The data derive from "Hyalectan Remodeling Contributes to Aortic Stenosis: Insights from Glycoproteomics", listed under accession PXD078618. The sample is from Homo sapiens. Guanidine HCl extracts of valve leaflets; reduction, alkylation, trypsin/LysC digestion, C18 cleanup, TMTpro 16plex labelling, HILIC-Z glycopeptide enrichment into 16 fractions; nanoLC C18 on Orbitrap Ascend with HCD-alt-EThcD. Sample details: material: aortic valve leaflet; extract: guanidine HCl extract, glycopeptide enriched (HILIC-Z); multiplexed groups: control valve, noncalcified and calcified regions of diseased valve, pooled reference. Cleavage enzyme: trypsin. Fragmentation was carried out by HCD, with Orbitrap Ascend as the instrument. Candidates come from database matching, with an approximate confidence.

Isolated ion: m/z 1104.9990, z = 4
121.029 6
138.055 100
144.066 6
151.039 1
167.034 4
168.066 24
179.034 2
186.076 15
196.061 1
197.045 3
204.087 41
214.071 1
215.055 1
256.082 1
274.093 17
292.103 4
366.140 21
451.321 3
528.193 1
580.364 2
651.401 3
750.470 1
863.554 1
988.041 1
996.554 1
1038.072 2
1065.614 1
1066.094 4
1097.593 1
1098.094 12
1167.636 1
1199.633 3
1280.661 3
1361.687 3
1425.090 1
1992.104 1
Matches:
  (+304.21)-NM(+15.99)TLFSDLVAEK(+304.21) with an N-glycan of about 2425 Da, composition not settled (confidence 90%)
Peak assignments: 451.321 = y1 | 580.364 = y2 | 651.401 = y3 | 750.470 = y4 | 863.554 = y5 | 1065.614 = y7 | 138.055 = oxonium HexNAc fragment | 144.066 = oxonium HexNAc fragment | 168.066 = oxonium HexNAc-2H2O | 186.076 = oxonium HexNAc-H2O | 204.087 = oxonium HexNAc | 274.093 = oxonium NeuAc-H2O | 292.103 = oxonium NeuAc | 366.140 = oxonium HexHexNAc | 528.193 = oxonium Hex2HexNAc | 996.554 = Y0²⁺ | 1098.094 = Y1²⁺ | 1199.633 = Y2²⁺ | 1280.661 = Y3²⁺ | 1361.687 = Y4²⁺ | 1992.104 = Y0